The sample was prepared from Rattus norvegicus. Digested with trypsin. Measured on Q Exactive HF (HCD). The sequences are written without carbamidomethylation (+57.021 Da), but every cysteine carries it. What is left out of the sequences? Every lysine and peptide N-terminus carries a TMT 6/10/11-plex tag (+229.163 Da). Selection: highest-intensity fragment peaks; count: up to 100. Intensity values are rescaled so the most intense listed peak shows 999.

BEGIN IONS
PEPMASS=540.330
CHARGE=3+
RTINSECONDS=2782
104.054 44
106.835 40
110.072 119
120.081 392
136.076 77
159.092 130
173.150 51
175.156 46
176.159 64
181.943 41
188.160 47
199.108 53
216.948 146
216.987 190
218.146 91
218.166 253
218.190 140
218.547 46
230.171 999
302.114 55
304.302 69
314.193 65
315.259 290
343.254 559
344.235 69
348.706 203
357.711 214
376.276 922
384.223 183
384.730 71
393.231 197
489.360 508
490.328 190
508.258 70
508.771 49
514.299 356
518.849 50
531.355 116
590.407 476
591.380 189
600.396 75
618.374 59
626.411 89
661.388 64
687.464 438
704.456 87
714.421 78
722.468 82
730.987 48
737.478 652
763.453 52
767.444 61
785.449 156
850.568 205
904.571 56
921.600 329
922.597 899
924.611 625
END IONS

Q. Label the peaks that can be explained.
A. whole tag at 230.17, y1 at 376.28, y2 at 489.36, y3 at 590.41, y4 at 687.46, immonium F at 120.08, b2 at 514.30, b4²⁺ at 357.71, b4-H2O²⁺ at 348.71, b5²⁺ at 393.23, b5-H2O²⁺ at 384.22, b5 at 785.45, immonium H at 110.07, b4 at 714.42, y4²⁺ at 344.24, b3²⁺ at 314.19, b5-H2O at 767.44

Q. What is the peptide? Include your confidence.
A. FHISAFPTLK - 0.99

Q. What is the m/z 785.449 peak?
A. You are looking at b5 at m/z 785.449, which corresponds to the first 5 residues (FHISA), charge 1+.